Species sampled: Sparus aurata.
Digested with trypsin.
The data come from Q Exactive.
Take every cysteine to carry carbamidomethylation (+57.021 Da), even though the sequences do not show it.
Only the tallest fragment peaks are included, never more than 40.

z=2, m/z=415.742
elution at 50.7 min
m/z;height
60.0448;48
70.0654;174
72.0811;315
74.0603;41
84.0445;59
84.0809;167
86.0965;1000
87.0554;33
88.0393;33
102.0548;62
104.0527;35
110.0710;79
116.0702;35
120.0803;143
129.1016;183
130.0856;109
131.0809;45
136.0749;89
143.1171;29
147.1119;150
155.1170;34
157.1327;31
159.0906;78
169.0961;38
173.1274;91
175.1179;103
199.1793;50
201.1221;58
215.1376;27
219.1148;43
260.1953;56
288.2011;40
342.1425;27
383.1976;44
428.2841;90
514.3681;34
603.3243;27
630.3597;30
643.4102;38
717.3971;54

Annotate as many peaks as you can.
- 147.1119: y1 +K
- 260.1953: y2 +L
- 428.2841: y4 +PA
- 630.3597: y6 +AM
- 717.3971: y7 +S
- 201.1221: b2 +LS
- 129.1016: y1-H2O
- 130.0856: y1-NH3
- 173.1274: a2
- 169.0961: PA internal
- 60.0448: Imm-S
- 70.0654: Imm-P
- 84.0809: Imm-K-NH3
- 86.0965: Imm-L/I
- 104.0527: Imm-M

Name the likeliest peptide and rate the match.
1) LSAMPALK (prob. 99%)

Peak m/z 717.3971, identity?
Assignment for m/z 717.3971: y7, i.e. the last 7 residues (SAMPALK), charge 1+.

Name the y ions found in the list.
y1, y2, y4, y6 and y7.